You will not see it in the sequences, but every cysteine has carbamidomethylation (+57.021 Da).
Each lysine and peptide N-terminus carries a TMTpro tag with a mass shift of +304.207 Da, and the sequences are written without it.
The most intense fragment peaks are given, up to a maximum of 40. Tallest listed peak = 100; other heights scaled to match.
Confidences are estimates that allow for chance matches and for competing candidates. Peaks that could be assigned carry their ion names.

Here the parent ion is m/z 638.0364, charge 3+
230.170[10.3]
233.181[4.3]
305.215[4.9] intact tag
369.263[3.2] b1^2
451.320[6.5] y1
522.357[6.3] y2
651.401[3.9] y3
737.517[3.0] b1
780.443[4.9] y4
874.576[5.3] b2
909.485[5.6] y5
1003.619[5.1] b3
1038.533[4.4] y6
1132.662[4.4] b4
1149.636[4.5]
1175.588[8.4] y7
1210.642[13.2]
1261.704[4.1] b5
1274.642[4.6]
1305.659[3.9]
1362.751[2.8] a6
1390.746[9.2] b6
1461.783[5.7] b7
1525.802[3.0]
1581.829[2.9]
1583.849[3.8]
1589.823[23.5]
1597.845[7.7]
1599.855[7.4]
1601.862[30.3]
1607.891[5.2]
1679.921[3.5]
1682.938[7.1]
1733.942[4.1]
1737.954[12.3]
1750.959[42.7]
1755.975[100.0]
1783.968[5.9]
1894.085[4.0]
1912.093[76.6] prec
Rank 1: KHEEEEAK
Probability: 99%
Mods: only the fixed ones; Formula: C65[13C]21H141N15[15N]6O26; Precursor mass error: -0.5 ppm; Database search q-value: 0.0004; Protein: Proteasome subunit alpha type-4 (PSMA4, A0A9F2WFU5); Neutral mass: 1911.087 Da; Residues whose order the peaks leave open: none

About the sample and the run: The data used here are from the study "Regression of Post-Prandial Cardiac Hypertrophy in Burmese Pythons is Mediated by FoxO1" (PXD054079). The biological material was derived from Python bivittatus. Sample details: material: heart ventricle tissue; mixed: pooled feeding timepoints (TMT multiplex). Digestion protease: trypsin. Instrument | Q Exactive HF-X. Peaks come from MaxQuant's processed lists, in which most multiply charged fragments are given as 1+.